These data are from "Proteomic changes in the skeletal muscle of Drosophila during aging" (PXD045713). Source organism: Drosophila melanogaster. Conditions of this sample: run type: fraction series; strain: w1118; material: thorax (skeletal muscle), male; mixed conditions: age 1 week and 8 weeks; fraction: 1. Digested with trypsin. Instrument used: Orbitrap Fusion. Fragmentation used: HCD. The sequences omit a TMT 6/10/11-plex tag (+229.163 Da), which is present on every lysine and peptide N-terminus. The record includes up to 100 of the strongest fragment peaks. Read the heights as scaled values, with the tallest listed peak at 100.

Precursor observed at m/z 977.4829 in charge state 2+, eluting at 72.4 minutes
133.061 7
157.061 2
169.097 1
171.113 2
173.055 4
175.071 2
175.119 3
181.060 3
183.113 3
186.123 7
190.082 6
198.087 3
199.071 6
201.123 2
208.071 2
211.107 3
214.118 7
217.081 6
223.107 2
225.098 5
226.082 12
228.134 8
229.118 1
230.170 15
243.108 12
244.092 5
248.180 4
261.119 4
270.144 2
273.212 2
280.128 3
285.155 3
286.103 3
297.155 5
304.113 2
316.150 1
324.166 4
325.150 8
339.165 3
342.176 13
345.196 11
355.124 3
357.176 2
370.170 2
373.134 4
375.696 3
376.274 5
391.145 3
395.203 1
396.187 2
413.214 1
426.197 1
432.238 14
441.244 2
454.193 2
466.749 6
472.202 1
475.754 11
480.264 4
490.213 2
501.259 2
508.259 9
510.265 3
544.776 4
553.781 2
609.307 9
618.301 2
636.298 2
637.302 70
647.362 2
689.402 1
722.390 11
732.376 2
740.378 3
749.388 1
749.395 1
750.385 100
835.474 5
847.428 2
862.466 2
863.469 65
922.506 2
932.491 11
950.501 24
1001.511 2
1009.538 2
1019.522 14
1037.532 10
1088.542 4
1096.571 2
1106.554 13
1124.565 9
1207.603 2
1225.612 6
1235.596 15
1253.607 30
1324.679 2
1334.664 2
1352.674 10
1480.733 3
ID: DYEIISSSEVQNVAGN
Confidence in the match: 99%
PTMs: only the fixed ones
Calculated monoisotopic mass: 1952.9530 Da
Mass error: -0.9 ppm
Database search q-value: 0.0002
Observed mass: 1952.951 Da
Order not fixed by the main ion series: N12-V13
Identified fragments: 133.06 -> y1, 190.08 -> y2, 261.12 -> y3, 345.20 -> b1, 508.26 -> b2, 637.30 -> b3, 750.39 -> b4, 863.47 -> b5, 950.50 -> b6, 1037.53 -> b7, 1124.57 -> b8, 1253.61 -> b9, 1352.67 -> b10, 1480.73 -> b11, 173.06 -> y2-NH3, 243.11 -> y3-H2O, 244.09 -> y3-NH3, 342.18 -> y4-H2O, 732.38 -> b4-H2O, 932.49 -> b6-H2O, 1019.52 -> b7-H2O, 1106.55 -> b8-H2O, 1235.60 -> b9-H2O, 1334.66 -> b10-H2O, 480.26 -> a2, 609.31 -> a3, 722.39 -> a4, 835.47 -> a5, 922.51 -> a6, 1009.54 -> a7, 1096.57 -> a8, 1225.61 -> a9, 1324.68 -> a10, 157.06 -> internal SS-H2O, 171.11 -> internal VA, 175.07 -> internal SS, 183.11 -> internal IS-H2O, 186.12 -> internal NV-CO, 199.07 -> internal SE-H2O, 201.12 -> internal IS, 211.11 -> internal EV-H2O, 214.12 -> internal NV, 217.08 -> internal SE, 228.13 -> internal VQ, 229.12 -> internal EV, 285.16 -> internal NVA, 286.10 -> internal SSE-H2O, 304.11 -> internal SSE, 316.15 -> internal SEV, 339.17 -> internal EVQ-H2O, 357.18 -> internal EVQ, 391.15 -> internal SSSE, 413.21 -> internal QNVA, 441.24 -> internal VQNV, 230.17 -> whole tag